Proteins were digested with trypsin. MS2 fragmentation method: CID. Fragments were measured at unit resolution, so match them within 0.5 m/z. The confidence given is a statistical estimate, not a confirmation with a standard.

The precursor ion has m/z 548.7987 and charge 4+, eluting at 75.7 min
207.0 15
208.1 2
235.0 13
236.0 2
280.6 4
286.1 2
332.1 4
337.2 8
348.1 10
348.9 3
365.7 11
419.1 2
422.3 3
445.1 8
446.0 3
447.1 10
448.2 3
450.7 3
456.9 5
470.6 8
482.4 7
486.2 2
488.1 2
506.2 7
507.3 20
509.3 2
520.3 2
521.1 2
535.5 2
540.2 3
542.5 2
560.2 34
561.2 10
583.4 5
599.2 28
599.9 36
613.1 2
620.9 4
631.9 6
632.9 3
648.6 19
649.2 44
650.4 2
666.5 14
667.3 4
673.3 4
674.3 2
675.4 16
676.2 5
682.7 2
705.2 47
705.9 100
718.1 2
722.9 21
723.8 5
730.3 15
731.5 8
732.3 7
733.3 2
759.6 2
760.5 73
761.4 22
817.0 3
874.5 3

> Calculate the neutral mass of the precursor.
It is 2191.166 Da, since (m/z − 1.00728) × 4 gives that value.

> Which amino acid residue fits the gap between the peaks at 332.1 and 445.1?
The observed gap, 113.0, agrees with the residue mass of leucine or isoleucine (L/I), 113.1.

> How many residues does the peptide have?
20 residues in total.

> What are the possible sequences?
TGHVEIVEHFLSLGLDINAK, 99%

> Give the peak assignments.
- b14^2, 760.5
- y16^3, 599.9
- y5, 560.2
- b13-H2O^2, 722.9
- b14^3, 507.3
- b12^2, 675.4
- y7, 730.3
- b12-H2O^2, 666.5
- y7^2, 365.7
- y5 13C, 561.2
- y7 13C, 731.5
- y4, 445.1
- b5-H2O, 506.2
- b11^2, 631.9
- y6, 673.3
- y3, 332.1
- b16^2, 874.5
- b15^2, 817.0
- y4 13C, 446.0
- y6 13C, 674.3